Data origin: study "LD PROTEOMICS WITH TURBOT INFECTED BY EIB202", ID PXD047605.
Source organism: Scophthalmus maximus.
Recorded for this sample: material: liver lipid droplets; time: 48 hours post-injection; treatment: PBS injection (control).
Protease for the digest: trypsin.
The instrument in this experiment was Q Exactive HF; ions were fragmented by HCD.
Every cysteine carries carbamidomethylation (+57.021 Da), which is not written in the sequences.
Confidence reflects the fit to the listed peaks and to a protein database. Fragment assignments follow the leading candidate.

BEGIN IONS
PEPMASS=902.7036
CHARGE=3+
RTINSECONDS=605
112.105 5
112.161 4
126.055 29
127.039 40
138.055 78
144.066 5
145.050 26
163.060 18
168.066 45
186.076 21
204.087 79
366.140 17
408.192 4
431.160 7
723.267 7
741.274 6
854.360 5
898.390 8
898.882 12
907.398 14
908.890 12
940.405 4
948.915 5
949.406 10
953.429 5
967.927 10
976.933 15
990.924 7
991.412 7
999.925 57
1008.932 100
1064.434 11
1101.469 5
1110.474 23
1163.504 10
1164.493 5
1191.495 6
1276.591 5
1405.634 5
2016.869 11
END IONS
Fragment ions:
| m/z | ion |
|---|---|
| 138.06 | ox HexNAc fragment |
| 144.07 | ox HexNAc fragment |
| 168.07 | ox HexNAc-2H2O |
| 186.08 | ox HexNAc-H2O |
| 204.09 | ox HexNAc |
| 366.14 | ox HexHexNAc |
| 408.19 | y3 |
| 431.16 | b4-H2O |
| 723.27 | b6-H2O |
| 741.27 | b6 |
| 854.36 | b7 |
| 907.40 | Y0^2 |
| 953.43 | b8 |
| 1008.93 | Y1^2 |
| 1110.47 | Y2^2 |
| 1191.50 | Y3^2 |
| 2016.87 | Y1 |
Putative IDs:
  EATM[Oxidation]YEIVDSN[Glycan:HexNAc2Hex3]HTCK (90%)
Chemical formula: C108H172N22O54S2; Theoretical neutral mass: 2705.0831 Da; Error: +2.2 ppm; Share of listed intensity explained: 58%; Backbone bonds with an ion: 4 of 14; Stretches of unproven order: E1-E6, D9-H12, T13-K15